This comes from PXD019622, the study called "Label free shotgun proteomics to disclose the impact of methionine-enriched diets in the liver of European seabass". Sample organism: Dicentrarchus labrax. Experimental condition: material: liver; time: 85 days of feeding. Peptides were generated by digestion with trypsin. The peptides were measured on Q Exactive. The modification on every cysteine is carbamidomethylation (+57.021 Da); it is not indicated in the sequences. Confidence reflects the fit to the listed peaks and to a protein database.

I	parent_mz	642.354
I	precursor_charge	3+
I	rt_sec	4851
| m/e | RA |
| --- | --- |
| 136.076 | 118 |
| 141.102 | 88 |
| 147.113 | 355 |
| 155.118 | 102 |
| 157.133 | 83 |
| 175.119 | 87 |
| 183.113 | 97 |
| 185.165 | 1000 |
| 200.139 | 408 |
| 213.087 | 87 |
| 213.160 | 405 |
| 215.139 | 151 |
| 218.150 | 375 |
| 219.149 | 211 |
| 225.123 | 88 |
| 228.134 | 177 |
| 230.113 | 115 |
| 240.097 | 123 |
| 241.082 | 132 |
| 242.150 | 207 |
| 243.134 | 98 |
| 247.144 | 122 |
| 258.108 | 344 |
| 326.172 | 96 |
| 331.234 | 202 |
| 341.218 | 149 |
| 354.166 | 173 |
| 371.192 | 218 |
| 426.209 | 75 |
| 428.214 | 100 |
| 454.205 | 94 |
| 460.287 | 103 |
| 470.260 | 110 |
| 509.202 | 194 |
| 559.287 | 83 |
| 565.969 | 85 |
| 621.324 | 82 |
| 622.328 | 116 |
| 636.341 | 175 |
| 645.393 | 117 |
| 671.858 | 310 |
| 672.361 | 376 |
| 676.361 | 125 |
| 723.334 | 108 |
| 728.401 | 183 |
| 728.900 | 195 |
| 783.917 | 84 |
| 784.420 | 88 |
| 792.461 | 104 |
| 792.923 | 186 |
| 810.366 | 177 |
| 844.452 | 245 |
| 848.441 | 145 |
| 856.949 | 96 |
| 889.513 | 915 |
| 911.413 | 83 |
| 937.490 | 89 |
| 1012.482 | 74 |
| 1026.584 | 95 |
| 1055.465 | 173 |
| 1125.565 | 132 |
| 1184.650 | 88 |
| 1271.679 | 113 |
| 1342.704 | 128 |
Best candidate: VLQEIASGTHPFSQVLAK (prob. 99%)
Modified residues: none; Elemental formula: C87H141N23O26; Share of listed intensity explained: 69%; Bonds covered: 12 of 17; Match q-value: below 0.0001; Order not fixed by the main ion series: V1-L2, G8-H10, S13-V15
What each peak is: 147.113 y1; 185.165 a2; 200.139 y2-H2O; 213.160 b2; 215.139 internal EI-CO; 218.150 y2; 225.123 internal EI-H2O; 228.134 internal QV; 230.113 internal QE-CO; 240.097 internal QE-H2O; 242.150 internal LQ; 243.134 internal EI; 258.108 internal QE; 331.234 y3; 341.218 b3; 371.192 internal LQE; 470.260 b4; 559.287 internal PFSQV; 636.341 y12++; 645.393 y6; 671.858 y13++; 672.361 y13++ 13C; 728.401 y14++; 728.900 y14++ 13C; 783.917 y15-H2O++; 784.420 y15-H2O++ 13C; 792.461 y7; 792.923 y15++; 848.441 y16-NH3++; 856.949 y16++; 889.513 y8; 1184.650 y11; 1271.679 y12; 1342.704 y13